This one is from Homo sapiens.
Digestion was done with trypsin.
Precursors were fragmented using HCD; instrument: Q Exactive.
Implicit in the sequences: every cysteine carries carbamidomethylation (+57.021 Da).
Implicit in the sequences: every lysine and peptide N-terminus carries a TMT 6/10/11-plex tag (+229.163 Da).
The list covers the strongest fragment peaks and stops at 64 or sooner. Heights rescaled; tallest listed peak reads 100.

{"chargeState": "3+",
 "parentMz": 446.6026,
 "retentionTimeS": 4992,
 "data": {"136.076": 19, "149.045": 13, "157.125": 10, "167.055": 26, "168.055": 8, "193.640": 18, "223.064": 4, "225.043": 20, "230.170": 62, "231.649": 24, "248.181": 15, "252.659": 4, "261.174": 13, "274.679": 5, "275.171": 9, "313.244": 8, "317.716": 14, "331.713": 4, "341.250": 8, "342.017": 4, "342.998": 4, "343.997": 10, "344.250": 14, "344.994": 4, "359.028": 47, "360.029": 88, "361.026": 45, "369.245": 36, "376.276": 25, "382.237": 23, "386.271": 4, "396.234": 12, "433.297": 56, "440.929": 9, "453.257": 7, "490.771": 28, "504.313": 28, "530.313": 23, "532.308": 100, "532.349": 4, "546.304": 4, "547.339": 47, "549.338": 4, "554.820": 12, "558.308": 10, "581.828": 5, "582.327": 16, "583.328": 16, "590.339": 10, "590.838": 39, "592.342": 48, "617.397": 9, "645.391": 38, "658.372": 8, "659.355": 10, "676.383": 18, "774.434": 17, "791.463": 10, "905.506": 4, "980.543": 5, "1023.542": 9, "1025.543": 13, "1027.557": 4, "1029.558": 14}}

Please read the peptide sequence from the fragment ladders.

Neutral precursor mass: 1336.786 Da, from m/z 446.6026 at charge 3+.

y ions: C-terminus first, starting mass water plus a proton (19.018):
y1 376.276: +357.258 = K(+229.16)
y2 433.297: +57.021 = G
y3 547.339: +114.042 = N
y4 676.383: +129.044 = E
How far from the last y ion to MH+? 661.41 = a gap, not read here

b series (read from the N-terminus; start 1.007, a proton):
b1 386.271: +385.264 = R with the terminal +229.16
b2 549.338: +163.067 = Y
b4 791.463: +242.125 = possibly E + L/I (order not shown)
b5 905.506: +114.043 = N
Delta (MH+ - H2O - last b): 414.28 = possibly G + K(+229.16) (order not shown)

Between the cleavages of b 549.338 and y 676.383, by the precursor mass: 113.08 = L/I

The peptide comes out as RYLENGK, calculated mass 1336.787 Da. The masses do not tell L from I, so that choice is not read from the ladders.

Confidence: 99%
Labelled peaks: 376.28 -> y1, 433.30 -> y2, 547.34 -> y3, 676.38 -> y4, 386.27 -> b1, 193.64 -> b1^2, 549.34 -> b2, 275.17 -> b2^2, 331.71 -> b3^2, 791.46 -> b4, 396.23 -> b4^2, 905.51 -> b5, 453.26 -> b5^2, 530.31 -> y3-NH3, 658.37 -> y4-H2O, 659.36 -> y4-NH3, 532.31 -> b2-NH3, 645.39 -> b3-NH3, 774.43 -> b4-NH3, 440.93 -> precursor-NH3^3, 136.08 -> imm Y, 230.17 -> cleaved tag